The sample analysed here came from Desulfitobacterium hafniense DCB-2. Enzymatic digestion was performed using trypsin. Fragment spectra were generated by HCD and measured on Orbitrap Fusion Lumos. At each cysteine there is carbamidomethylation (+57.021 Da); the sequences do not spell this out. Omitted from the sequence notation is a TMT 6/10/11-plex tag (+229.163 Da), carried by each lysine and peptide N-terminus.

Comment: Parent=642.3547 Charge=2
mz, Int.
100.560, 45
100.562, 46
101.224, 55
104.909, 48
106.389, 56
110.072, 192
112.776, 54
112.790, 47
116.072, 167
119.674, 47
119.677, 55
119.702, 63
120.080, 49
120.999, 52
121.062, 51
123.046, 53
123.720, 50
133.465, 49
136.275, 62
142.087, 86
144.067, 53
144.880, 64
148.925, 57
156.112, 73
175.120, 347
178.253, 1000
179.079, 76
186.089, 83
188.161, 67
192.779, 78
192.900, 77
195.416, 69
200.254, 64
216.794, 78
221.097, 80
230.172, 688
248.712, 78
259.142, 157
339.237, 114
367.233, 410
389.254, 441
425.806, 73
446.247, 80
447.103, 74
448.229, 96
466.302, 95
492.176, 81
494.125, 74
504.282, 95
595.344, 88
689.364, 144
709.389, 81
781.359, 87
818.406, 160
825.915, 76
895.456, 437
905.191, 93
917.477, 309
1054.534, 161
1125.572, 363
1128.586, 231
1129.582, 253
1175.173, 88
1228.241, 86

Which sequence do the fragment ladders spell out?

Precursor neutral mass is 1282.695 Da (m/z 642.3547, charge state 2+).

y ions in order from the C-terminus, measured from water plus a proton (19.018):
y1 175.120: +156.102 = R
y3 389.254: +214.134 = a gap that could be L/I + T
y4 504.282: +115.028 = D
y6 689.364: +185.082 = a gap that could be A + N, or G + Q
y7 818.406: +129.042 = E
y8 917.477: +99.071 = V
Spacing between the final y ion and MH+: 366.23 = H with the terminal +229.16

We read the b series from the N-terminus, starting from a proton (1.007):
b1 367.233: +366.226 = H with the terminal +229.16
b2 466.302: +99.069 = V
b3 595.344: +129.042 = E
b4 709.389: +114.045 = N
b? 895.456: +186.067 = a gap that could be W, or A + D, or E + G
Delta mass, final b ion to full peptide (MH+ minus water): 370.24 = a gap of unknown composition

Given the precursor mass, the b ion at 709.389 and the y ion at 504.282 break bonds that are 71.04 apart: A

Partial sequence: HVENAD[214.134]R.

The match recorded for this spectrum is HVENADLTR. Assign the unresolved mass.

Gap 214.134 -> LT (214.132)
Whole peptide: calculated 1282.683 Da, measured 1282.695.

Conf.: firm
Assigned peaks:
110.072,H immonium
175.120,y1
230.172,whole tag
259.142,y2-17
339.237,a1
367.233,b1
389.254,y3
448.229,b6^2
466.302,b2
504.282,y4
595.344,b3
689.364,y6
709.389,b4
818.406,y7
895.456,b6
917.477,y8